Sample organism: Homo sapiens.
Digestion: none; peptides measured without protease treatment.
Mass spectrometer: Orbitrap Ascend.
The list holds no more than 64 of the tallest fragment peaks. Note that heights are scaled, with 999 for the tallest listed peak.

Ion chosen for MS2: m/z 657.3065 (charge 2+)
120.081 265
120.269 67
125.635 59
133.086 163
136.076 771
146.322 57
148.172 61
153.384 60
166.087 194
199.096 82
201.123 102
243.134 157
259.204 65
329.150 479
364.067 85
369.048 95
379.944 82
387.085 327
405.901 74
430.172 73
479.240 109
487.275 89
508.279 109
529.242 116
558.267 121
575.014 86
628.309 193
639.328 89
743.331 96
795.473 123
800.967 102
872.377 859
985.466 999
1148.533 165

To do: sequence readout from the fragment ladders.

The precursor ion (m/z 657.3065, charge 2+) has a neutral mass of 1312.598 Da.

b ladder (N-terminus first), start = proton (1.007):
b? 430.172: +429.165 = residues left unassigned
b? 529.242: +99.070 = V
b? 628.309: +99.067 = V
b? 743.331: +115.022 = D
b? 872.377: +129.046 = E
b? 985.466: +113.089 = L/I
b? 1148.533: +163.067 = Y
Mass difference, last b ion to MH+ minus H2O: 147.06 = F

Partial sequence: [429.165 Da]VVDELYF. Any L could be I.

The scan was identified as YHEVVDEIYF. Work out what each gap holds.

429.165 = YHE (calculated 429.165)
Its calculated mass is 1312.598 Da, and the precursor gives 1312.598.

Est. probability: 99%
Assignments:
166.09	y1
329.15	y2
430.17	b3
529.24	b4
628.31	b5
743.33	b6
872.38	b7
985.47	b8
1148.53	b9
243.13	int EI
120.08	imm F
136.08	imm Y